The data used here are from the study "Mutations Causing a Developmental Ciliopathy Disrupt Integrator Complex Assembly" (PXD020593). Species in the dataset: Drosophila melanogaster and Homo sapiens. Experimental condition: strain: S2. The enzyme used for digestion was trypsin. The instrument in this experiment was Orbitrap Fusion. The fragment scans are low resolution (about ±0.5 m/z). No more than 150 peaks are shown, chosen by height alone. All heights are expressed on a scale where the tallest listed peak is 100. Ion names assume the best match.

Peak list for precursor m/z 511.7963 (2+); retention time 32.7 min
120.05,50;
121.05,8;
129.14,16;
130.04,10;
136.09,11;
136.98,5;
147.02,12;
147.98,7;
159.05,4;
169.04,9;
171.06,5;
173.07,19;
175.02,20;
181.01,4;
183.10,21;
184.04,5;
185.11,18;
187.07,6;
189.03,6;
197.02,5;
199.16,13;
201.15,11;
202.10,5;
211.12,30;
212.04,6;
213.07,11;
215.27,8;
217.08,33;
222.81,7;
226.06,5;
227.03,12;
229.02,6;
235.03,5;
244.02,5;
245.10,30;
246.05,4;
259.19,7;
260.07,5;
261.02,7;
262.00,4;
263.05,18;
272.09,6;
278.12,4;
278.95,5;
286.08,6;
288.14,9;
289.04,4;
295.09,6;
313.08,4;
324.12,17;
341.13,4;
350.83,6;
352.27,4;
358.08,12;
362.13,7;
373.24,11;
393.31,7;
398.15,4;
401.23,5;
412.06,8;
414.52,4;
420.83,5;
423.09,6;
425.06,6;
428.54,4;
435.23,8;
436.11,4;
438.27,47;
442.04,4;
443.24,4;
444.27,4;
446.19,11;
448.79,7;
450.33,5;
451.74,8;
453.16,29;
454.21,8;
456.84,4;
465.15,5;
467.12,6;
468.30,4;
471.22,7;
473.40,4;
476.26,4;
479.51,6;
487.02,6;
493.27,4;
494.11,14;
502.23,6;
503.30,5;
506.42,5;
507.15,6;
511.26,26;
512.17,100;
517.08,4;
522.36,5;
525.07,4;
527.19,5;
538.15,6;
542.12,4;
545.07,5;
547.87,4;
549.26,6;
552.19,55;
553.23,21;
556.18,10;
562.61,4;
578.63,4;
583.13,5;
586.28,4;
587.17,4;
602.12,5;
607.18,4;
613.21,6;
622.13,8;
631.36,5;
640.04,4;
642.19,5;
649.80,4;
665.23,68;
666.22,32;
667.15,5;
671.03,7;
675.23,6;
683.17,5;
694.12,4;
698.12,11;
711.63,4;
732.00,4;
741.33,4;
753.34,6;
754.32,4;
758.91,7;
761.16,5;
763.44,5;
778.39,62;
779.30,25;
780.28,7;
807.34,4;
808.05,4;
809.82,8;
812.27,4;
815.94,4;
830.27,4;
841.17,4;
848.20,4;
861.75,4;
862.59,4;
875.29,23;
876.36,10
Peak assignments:
- 665.23: y5
- 778.39: y6
- 552.19: y4
- 438.27: y7^2
- 217.08: a2
- 666.22: y5+i
- 245.10: b2
- 453.16: y3
- 779.30: y6+i
- 875.29: y7
- 553.23: y4+i
- 175.02: y1
- 358.08: b3
- 227.03: b2-H2O
- 876.36: y7+i
- 454.21: y3+i
- 471.22: b4
Match: FPLLVFMR, 99%
Formula: C51H79N11O9S
Calculated monoisotopic mass: 1021.5783 Da
Precursor error: -0.2 ppm
Share of listed intensity explained: 33%
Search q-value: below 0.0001
From protein: Gamma-tubulin complex component 4 homolog (Grip75, Q9VKU7)
Position in protein: 123-130
Organism: Drosophila melanogaster
Observed mass: 1021.578 Da